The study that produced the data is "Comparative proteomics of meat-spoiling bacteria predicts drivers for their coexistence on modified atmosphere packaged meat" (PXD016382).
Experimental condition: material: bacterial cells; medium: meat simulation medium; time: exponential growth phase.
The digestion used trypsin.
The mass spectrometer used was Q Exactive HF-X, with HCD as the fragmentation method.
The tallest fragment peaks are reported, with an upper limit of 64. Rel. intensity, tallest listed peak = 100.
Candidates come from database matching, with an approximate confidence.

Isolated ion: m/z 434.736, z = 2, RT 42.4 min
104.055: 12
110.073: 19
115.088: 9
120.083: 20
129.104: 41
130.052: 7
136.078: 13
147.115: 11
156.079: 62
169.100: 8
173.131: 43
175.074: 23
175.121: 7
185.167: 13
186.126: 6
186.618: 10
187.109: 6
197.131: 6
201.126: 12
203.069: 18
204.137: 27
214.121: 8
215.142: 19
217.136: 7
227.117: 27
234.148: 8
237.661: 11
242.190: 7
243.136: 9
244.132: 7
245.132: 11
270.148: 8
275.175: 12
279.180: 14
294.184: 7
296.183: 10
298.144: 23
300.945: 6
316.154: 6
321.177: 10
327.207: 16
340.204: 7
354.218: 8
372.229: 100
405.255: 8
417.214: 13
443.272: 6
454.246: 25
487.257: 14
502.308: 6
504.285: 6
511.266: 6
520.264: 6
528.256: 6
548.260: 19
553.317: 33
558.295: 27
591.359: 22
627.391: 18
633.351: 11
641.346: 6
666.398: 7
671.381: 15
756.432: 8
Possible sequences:
  DSLVNLAH	99%
Mods: none
Molecular formula: C37H61N11O13
Explained intensity: 27%
Bonds covered: 6 of 7
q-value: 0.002
Measured neutral mass: 867.457 Da
Cleavage: one end was not made by the enzyme
Order taken from the database: D1-S2
What each peak is: 156.079 is y1; 553.317 is y5; 227.117 is y2; 454.246 is y4; 175.074 is a2; 298.144 is b3-18; 110.073 is imm(H); 203.069 is b2; 327.207 is LVN internal; 340.204 is y3; 666.398 is y6; 316.154 is b3